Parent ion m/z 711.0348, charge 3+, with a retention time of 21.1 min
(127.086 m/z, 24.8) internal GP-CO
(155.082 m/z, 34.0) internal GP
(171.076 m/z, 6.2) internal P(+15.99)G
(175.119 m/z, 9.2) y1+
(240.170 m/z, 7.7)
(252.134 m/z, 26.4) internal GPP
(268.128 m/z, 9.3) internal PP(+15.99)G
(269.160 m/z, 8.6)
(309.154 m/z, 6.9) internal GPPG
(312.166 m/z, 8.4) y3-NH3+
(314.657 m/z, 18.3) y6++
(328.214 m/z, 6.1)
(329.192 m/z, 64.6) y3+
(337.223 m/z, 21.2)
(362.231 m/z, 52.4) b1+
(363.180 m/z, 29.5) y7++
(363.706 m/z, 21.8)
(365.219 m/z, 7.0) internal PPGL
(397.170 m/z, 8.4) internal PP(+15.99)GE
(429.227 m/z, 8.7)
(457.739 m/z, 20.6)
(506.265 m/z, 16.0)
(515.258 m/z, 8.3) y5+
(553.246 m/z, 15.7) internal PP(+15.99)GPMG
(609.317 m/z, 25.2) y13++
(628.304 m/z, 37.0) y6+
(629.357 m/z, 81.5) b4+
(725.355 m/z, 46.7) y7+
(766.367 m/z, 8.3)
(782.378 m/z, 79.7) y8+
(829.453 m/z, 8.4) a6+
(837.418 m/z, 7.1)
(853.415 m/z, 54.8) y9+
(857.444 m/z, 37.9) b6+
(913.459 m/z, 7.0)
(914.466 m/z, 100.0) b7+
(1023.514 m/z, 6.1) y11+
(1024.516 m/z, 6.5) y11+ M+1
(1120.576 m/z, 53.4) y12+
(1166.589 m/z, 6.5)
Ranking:
#1 (+304.21)-GPP(+15.99)GPMGPPGLAGPP(+15.99)GEPGR (more likely than not)
Measured neutral mass: 2130.083 Da

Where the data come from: The sample derives from Ctenopharyngodon idella. Digested with trypsin. The instrument used was Q Exactive.